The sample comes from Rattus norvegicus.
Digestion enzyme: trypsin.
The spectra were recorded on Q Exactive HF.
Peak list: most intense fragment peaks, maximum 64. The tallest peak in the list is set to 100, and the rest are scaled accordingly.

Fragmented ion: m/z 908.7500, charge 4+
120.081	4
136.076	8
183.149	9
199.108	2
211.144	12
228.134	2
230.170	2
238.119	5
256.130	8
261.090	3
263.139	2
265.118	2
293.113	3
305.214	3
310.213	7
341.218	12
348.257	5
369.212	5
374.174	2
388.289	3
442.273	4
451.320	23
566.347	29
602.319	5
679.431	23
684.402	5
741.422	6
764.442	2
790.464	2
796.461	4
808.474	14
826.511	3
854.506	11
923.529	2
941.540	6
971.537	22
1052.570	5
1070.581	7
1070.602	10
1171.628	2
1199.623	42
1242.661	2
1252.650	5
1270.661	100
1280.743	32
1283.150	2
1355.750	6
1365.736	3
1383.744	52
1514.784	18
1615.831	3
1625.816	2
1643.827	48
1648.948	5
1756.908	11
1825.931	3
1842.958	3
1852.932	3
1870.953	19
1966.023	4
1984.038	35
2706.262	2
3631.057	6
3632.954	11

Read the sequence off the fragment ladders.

Charge 4+ and m/z 908.7500 put the neutral mass of the precursor at 3630.971 Da.

y ions read from the C-terminal end; the starting point is water plus a proton (19.018):
y1 451.320: +432.302 = K(+304.21)
y2 566.347: +115.027 = D
y3 679.431: +113.084 = L/I
y4 808.474: +129.043 = E
y5 971.537: +163.063 = Y
y6 1070.602: +99.065 = V
y8 1280.743: +210.141 = a gap that fits L/I + P (order open)
y(n) 1648.948: +368.205 = residues left unassigned
Step from the last y ion to MH+: 1983.03 = residues left unassigned

b series from the N-terminal end, starting value H+ (1.007):
b1 442.273: +441.266 = H with the terminal +304.21
b3 684.402: +242.129 = a gap that fits E + L/I (order open)
b4 741.422: +57.020 = G
b5 854.506: +113.084 = L/I
b6 941.540: +87.034 = S
b7 1070.581: +129.041 = E
b8 1199.623: +129.042 = E
b9 1270.661: +71.038 = A
b10 1383.744: +113.083 = L/I
b11 1514.784: +131.040 = M
b12 1643.827: +129.043 = E
b13 1756.908: +113.081 = L/I
b14 1870.953: +114.045 = N
b15 1984.038: +113.085 = L/I

Putting the steps together: [TMTpro]-H{242.129}GLSEEALMELNL{368.205}{210.141}VYELDK[TMTpro]. This is not a full sequence. Leu and Ile weigh the same, so both are written L.

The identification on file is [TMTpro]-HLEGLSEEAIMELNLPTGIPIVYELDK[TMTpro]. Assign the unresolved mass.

242.129 = LE (calculated 242.127)
368.205 = PTGI (calculated 368.206)
210.141 = PI (calculated 210.137)
Total: 3630.972 Da calculated, 3630.971 Da from the precursor.

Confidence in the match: 99%
Fragment annotation: {"451.320": "y(1) +K[TMTpro]", "566.347": "y(2) +D", "679.431": "y(3) +L", "808.474": "y(4) +E", "971.537": "y(5) +Y", "1070.602": "y(6) +V", "1280.743": "y(8) +PI", "1648.948": "y(12)", "442.273": "b(1) +[TMTpro]-H", "684.402": "b(3) +LE", "741.422": "b(4) +G", "854.506": "b(5) +L", "941.540": "b(6) +S", "1070.581": "b(7) +E", "1199.623": "b(8) +E", "1270.661": "b(9) +A", "1383.744": "b(10) +I", "1514.784": "b(11) +M", "1643.827": "b(12) +E", "1756.908": "b(13) +L", "1870.953": "b(14) +N", "1984.038": "b(15) +L", "790.464": "y(4)-18", "923.529": "b(6)-18", "1052.570": "b(7)-18", "1252.650": "b(9)-18", "1365.736": "b(10)-18", "1625.816": "b(12)-18", "1852.932": "b(14)-18", "1966.023": "b(15)-18", "826.511": "a(5)", "1171.628": "a(8)", "1242.661": "a(9)", "1355.750": "a(10)", "1615.831": "a(12)", "1842.958": "a(14)", "183.149": "int. LP-28", "199.108": "int. PT", "211.144": "int. LP", "228.134": "int. LN", "238.119": "int. PTG-18", "256.130": "int. PTG", "261.090": "int. ME", "263.139": "int. VY", "265.118": "int. YE-28", "293.113": "int. YE", "310.213": "int. PIV", "341.218": "int. LNL", "369.212": "int. LPTG", "374.174": "int. IME", "602.319": "int. PIVYE", "136.076": "immonium Y", "305.214": "tag ion"}